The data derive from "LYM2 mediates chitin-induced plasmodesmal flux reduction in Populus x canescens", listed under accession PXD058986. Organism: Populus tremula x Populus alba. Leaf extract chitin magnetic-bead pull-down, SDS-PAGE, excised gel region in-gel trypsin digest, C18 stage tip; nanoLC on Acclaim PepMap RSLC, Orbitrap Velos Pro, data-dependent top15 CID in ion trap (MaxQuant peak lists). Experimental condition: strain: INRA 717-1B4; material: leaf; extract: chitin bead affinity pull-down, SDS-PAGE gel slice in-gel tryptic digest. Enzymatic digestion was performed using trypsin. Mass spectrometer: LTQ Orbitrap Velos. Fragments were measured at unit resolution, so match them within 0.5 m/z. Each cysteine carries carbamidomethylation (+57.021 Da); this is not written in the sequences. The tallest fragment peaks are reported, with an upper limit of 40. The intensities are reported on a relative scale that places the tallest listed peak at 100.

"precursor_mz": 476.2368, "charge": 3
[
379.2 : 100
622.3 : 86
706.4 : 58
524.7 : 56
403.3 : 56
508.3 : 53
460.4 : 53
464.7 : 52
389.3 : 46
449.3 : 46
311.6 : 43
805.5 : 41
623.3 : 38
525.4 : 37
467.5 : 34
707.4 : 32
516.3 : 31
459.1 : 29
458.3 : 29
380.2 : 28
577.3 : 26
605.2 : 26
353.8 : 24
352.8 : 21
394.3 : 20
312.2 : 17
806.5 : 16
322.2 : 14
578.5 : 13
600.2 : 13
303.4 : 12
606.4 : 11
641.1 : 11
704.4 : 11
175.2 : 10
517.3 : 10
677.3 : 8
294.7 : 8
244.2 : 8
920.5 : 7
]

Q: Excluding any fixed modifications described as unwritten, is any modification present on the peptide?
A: Negative.

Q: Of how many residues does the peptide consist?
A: It has 12 residues.

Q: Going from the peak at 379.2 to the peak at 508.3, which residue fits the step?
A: The spacing comes out at 129.1. That corresponds to glutamate (E), residue mass 129.0.

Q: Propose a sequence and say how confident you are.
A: KTFAEEVNEGFR
Confidence: near certain, 99%
Alternatives: none in contention

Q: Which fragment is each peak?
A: {"y1": 175.2, "y2": 322.2, "y3": 379.2, "y4": 508.3, "y5": 622.3, "b5": 577.3, "b6": 706.4, "b6++": 353.8, "b7": 805.5, "b7++": 403.3, "b8++": 460.4, "b9++": 524.7, "y5-NH3": 605.2, "y11-H2O++": 641.1, "b7-H2O++": 394.3, "y3 13C": 380.2, "y5-NH3 13C": 606.4, "y5 13C": 623.3, "b6 13C": 707.4, "b7 13C": 806.5}

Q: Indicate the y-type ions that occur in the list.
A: y1, y2, y3, y4 and y5.